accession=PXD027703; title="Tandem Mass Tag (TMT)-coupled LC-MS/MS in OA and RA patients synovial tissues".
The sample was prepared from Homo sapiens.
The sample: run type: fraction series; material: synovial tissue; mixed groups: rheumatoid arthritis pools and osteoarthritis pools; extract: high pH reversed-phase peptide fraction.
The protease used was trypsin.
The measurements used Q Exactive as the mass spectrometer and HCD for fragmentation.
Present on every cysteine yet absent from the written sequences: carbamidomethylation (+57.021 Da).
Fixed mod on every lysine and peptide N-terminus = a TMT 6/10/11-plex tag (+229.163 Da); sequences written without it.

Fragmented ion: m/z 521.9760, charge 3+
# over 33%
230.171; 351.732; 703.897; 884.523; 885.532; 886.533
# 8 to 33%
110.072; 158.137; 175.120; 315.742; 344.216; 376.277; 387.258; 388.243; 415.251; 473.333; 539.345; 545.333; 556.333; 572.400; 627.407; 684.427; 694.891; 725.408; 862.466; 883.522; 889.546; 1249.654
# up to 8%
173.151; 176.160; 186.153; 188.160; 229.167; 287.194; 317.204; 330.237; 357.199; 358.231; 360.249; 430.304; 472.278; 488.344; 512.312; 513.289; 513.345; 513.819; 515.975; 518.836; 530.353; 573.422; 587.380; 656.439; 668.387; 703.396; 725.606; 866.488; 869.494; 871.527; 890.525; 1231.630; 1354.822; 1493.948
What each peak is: 376.277 -> y1+ +K | 539.345 -> y2+ +Y | 668.387 -> y3+ +E | 725.408 -> y4+ +G | 862.466 -> y5+ +H | 351.732 -> b2++ +KD | 513.289 -> b5++ +HGE | 515.975 -> precursor-H2O+++ | 110.072 -> imm H | 230.171 -> tag ion
Likeliest peptide: KDHGEYK, probability 98%
Theoretical neutral mass: 1562.9025 Da; Share of listed intensity explained: 29%; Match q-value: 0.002; Species: Homo sapiens